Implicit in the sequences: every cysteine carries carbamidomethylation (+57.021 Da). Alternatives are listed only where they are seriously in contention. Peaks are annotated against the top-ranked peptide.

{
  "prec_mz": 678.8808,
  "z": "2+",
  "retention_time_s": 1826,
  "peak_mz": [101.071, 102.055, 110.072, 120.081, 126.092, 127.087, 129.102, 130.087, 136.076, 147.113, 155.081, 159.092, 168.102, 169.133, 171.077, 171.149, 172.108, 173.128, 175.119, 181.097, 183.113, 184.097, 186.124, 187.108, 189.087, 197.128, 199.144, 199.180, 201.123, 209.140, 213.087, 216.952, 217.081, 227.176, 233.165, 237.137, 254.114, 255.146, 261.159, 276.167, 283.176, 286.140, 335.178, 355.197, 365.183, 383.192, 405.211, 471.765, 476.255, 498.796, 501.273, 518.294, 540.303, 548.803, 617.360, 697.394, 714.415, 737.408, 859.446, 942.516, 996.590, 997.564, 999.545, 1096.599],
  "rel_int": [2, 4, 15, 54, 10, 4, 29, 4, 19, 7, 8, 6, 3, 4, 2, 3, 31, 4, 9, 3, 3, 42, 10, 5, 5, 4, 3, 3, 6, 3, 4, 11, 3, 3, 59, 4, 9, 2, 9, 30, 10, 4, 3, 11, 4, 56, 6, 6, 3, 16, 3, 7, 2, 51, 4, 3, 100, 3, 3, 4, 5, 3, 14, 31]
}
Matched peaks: 102.055 is imm. E, 120.081 is imm. F, 127.087 is int PG-CO, 155.081 is int PG, 169.133 is int PV-CO, 175.119 is y(1), 197.128 is int PV, 233.165 is a(2), 261.159 is b(2), 276.167 is y(2), 286.140 is int GK(succ), 383.192 is int PGK(succ), 405.211 is y(3), 471.765 is y(7)++, 518.294 is y(4), 540.303 is int PVLET, 548.803 is y(9)++, 617.360 is y(5), 697.394 is y(6)-NH3, 714.415 is y(6), 942.516 is y(7), 999.545 is y(8), 1096.599 is y(9)
ID: FIPGK(succ)PVLETR
Posterior probability: 0.99
Monoisotopic mass: 1355.7449 Da; Error: +1.6 ppm; Bond coverage: 9 of 10; Source protein: NFU1 iron-sulfur cluster scaffold homolog, mitochondrial (Nfu1, Q9QZ23); Taxon: Mus musculus; Order not shown by the fragments: F1-I2

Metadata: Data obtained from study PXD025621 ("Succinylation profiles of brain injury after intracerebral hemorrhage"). Source organism: Mus musculus. Digest: trypsin. Spectra were recorded on Q Exactive HF using HCD fragmentation.